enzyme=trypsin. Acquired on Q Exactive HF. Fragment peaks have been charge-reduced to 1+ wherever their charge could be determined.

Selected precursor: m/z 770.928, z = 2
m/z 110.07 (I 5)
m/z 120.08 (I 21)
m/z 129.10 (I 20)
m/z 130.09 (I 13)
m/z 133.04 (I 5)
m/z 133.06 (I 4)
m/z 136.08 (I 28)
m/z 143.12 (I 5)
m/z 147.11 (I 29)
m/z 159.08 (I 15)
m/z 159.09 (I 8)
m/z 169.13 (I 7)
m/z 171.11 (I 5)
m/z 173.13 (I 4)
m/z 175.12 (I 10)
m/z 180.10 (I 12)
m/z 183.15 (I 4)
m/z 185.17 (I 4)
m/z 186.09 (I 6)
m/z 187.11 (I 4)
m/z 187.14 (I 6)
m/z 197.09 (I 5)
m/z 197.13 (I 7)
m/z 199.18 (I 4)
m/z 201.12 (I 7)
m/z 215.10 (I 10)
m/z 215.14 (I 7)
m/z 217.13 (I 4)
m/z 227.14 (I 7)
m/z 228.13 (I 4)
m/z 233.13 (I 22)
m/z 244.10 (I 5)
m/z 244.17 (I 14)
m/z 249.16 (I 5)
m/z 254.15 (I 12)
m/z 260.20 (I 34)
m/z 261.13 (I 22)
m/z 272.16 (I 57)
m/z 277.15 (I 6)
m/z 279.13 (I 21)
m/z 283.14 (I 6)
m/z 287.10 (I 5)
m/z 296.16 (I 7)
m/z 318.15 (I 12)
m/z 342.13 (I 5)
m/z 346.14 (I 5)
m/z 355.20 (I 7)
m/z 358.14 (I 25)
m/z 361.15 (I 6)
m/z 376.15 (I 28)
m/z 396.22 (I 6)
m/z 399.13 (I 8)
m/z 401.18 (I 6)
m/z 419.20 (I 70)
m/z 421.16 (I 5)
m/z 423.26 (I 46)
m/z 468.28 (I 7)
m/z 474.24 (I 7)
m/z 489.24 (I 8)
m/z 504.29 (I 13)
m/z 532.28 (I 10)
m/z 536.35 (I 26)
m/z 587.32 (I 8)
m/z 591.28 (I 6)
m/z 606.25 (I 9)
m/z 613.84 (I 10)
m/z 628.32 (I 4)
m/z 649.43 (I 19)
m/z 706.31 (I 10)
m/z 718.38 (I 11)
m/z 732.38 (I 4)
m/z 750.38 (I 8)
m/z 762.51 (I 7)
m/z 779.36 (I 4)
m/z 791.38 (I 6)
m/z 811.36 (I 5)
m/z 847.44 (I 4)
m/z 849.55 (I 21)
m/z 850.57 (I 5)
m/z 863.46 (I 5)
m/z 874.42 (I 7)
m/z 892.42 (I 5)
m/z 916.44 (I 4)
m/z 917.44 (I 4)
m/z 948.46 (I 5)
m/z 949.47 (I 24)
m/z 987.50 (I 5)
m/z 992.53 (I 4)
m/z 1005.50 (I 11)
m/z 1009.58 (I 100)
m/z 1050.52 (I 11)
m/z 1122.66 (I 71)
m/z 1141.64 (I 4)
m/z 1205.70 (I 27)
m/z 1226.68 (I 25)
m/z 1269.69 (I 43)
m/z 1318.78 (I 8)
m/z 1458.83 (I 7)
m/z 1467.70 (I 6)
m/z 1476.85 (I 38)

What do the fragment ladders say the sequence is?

Converting the precursor at m/z 770.928 (2+) to neutral mass gives 1539.841 Da.

y series, reading in from the C-terminus, initial value water plus a proton (19.018):
y1 147.11: +128.09 = K
y2 260.20: +113.09 = L/I
y3 423.26: +163.06 = Y
y4 536.35: +113.09 = L/I
y5 649.43: +113.08 = L/I
y6 762.51: +113.08 = L/I
y7 849.55: +87.04 = S
y8 1009.58: +160.03 = C(+57.02)
y9 1122.66: +113.08 = L/I
y10 1269.69: +147.03 = M(+15.99)
Final y -> MH+: 271.16 = an unread stretch

The b series goes from the N-terminus, and its starting value is a proton (1.007):
b2 159.08: +158.07 = possibly A + S, or G + T (order not shown)
b3 272.16: +113.08 = L/I
b4 419.20: +147.04 = M(+15.99)
b5 532.28: +113.08 = L/I
b 892.42: +360.14 = an unread stretch
b 1005.50: +113.08 = L/I

Result: (158.07 Da)LM(+15.99)LC(+57.02)SLLLYLK, incomplete where a mass is shown. Each L may be isoleucine.

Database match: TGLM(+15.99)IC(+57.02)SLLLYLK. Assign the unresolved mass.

Gap 158.07 -> TG (158.069)
Its calculated mass is 1539.840 Da, and the precursor gives 1539.841.

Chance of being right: 99%
Fragment ions:
mz,ion
147.11,y1
260.20,y2
423.26,y3
536.35,y4
649.43,y5
762.51,y6
849.55,y7
1009.58,y8
1122.66,y9
1269.69,y10
159.08,b2
272.16,b3
419.20,b4
532.28,b5
892.42,b8
1005.50,b9
129.10,y1-18
130.09,y1-17
1205.70,y10-64
1318.78,y11-64
254.15,b3-18
355.20,b4-64
401.18,b4-18
468.28,b5-64
628.32,b6-64
874.42,b8-18
987.50,b9-18
244.17,a3
504.29,a5
143.12,internal GL-28
171.11,internal GL
173.13,internal SL-28
201.12,internal SL
233.13,internal LM(+15.99)-28
249.16,internal LY-28
261.13,internal LM(+15.99)
277.15,internal LY
318.15,internal GLM(+15.99)
361.15,internal IC(+57.02)S
421.16,internal M(+15.99)IC(+57.02)
474.24,internal IC(+57.02)SL
133.04,imm C(cam)
136.08,imm Y